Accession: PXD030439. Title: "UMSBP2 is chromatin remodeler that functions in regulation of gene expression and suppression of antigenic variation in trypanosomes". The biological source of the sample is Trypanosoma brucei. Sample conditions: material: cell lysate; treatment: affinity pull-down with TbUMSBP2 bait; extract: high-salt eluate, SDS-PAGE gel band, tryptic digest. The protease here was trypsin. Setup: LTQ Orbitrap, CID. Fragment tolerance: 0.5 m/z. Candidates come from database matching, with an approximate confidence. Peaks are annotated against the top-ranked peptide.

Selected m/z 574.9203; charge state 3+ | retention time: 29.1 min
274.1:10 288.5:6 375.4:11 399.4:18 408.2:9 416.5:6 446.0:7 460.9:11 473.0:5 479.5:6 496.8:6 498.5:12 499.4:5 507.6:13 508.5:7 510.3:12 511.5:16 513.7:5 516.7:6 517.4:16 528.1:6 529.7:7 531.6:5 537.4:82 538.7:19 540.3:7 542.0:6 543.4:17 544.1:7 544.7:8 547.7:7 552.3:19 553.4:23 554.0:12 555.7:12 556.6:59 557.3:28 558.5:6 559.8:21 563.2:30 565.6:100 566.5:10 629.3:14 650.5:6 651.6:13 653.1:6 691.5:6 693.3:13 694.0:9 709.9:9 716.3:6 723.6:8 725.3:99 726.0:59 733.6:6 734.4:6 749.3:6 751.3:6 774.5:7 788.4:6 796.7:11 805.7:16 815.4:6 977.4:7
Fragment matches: y3 +SHR = 399.4, y4 +V = 498.5, y5 +M = 629.3, y7(2+) +SV = 408.2, y12(2+) = 725.3, y13(2+) +C[+57.0215] = 805.7, y13(3+) = 537.4, b2 +LC[+57.0215] = 274.1, y13-H2O(2+) = 796.7, y4 M+1 = 499.4
Assignment: LC[+57.0215]M[+15.9949]EN[+0.9840]GWSVMVSHR
Confidence in the match: very likely, 95%
Mods: carbamidomethylation on C2, oxidation on M3 and deamidation on N5
Molecular formula: C71H111N21O23S3
Calculated monoisotopic mass: 1721.7324 Da
Precursor mass error: +3.9 ppm
Matched intensity: 27%
Cleavages seen: 6 of 13
Precursor neutral mass: 1721.739 Da